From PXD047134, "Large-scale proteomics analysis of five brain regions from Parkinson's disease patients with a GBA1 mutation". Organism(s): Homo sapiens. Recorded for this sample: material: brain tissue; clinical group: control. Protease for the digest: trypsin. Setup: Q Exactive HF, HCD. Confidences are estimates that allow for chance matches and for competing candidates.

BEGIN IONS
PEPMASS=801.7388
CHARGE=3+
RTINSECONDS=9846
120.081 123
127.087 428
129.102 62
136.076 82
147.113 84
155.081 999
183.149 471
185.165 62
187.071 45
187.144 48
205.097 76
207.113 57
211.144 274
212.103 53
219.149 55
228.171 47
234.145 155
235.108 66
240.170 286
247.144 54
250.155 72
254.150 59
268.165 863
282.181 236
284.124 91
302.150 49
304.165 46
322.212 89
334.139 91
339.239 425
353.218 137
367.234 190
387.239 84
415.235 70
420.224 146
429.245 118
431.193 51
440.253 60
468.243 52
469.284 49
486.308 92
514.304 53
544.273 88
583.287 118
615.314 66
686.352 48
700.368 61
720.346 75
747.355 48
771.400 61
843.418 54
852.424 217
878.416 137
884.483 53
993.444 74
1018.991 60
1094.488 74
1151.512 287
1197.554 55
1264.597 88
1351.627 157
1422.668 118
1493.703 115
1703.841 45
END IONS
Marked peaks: 147.113 y1; 234.145 y2; 420.224 y3; 583.287 y4; 720.346 y5; 878.416 y7; 993.444 y8; 1094.488 y9; 1151.512 y10; 1264.597 y11; 1351.627 y12; 1422.668 y13; 1493.703 y14; 747.355 y14++; 1703.841 y16; 852.424 y16++; 1018.991 y19++; 155.081 b2; 268.165 b3; 367.234 b4; 514.304 b5; 700.368 b7; 129.102 y1-H2O; 843.418 y16-H2O++; 250.155 b3-H2O; 127.087 a2; 240.170 a3; 339.239 a4; 486.308 a5; 183.149 int PL-CO; 187.071 int GE; 205.097 int FG; 211.144 int PL; 219.149 int VF-CO; 247.144 int VF; 282.181 int PIA; 284.124 int GEP; 304.165 int VFG; 334.139 int FGE; 353.218 int PIAA; 431.193 int FGEP; 440.253 int PIAAS; 120.081 F immonium; 136.076 Y immonium
Peptide: GPLVFGEPIAASLGTDGTHYWSK (almost certain, 99%)
Chemical formula: C111H163N27O33; Calculated mass: 2402.1907 Da; Intensity explained: 85%; Bond coverage: 18 of 22; Protein match: Dihydropyrimidinase-related protein 1 (CRMP1, Q14194); Position in protein: 271-293